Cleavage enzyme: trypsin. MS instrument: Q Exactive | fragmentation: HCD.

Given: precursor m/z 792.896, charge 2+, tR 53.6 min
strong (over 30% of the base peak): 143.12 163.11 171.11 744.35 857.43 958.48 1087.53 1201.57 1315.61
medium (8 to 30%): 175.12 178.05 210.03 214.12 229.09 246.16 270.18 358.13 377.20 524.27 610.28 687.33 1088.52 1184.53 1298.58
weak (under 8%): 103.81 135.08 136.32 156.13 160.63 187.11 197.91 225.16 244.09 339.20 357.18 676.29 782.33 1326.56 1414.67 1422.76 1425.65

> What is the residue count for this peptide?
14 residues.

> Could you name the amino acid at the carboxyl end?
R (arginine).

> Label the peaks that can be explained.
mz,ion
143.12,a2
171.11,b2
175.12,y1
214.12,int. VN
229.09,int. NN
244.09,int. NE
246.16,y2
270.18,b3
358.13,int. NNE
377.20,y3
524.27,y4
610.28,b6-NH3
687.33,y5
744.35,y6
857.43,y7
958.48,y8
1087.53,y9
1184.53,y10-NH3
1201.57,y10
1298.58,y11-NH3
1315.61,y11
1414.67,y12

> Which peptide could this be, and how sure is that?
- GIVNNETLGYFMAR, almost certain

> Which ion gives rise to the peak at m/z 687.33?
The peak at m/z 687.33 belongs to y5, i.e. the last 5 residues (YFMAR), charge 1+.

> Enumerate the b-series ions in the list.
b2 and b3.

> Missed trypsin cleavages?
No, none.